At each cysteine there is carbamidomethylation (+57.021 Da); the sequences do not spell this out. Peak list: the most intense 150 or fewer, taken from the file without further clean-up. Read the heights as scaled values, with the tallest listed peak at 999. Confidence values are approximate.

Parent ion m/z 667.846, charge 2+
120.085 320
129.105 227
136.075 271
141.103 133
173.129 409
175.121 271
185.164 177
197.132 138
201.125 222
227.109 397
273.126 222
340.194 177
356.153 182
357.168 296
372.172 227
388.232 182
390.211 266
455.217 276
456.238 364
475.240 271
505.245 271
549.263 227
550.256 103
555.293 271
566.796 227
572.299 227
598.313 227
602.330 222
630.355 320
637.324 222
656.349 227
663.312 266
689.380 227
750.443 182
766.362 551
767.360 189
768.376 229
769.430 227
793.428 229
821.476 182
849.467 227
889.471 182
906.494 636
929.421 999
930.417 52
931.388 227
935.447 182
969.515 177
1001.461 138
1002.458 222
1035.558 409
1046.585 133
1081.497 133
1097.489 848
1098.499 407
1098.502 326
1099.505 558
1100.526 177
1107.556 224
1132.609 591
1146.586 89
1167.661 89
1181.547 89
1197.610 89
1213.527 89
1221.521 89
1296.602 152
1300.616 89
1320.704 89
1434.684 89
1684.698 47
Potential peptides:
* AMPELYELVNR (0.99)
Chemical formula: C59H95N15O18S | Calculated monoisotopic mass: 1333.6700 Da | Explained intensity: 19% | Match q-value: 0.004 | Measured neutral mass: 1333.677 Da | Stretches of unproven order: A1-M2, E7-L8, V9-N10
Peak identities:
ion	m/z
y1 +R	175.121
y3 +VN	388.232
y5 +EL	630.355
y6 +Y	793.428
y7 +L	906.494
y8 +E	1035.558
y9 +P	1132.609
y9^2+	566.796
y7-NH3	889.471
imm(Y)	136.075

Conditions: Source organism: Cyprinus carpio. Conditions of this sample: material: skin mucus; treatment: non-exposed control; group: non-exposed control. The enzyme used for digestion was trypsin. The instrument used was TripleTOF 5600.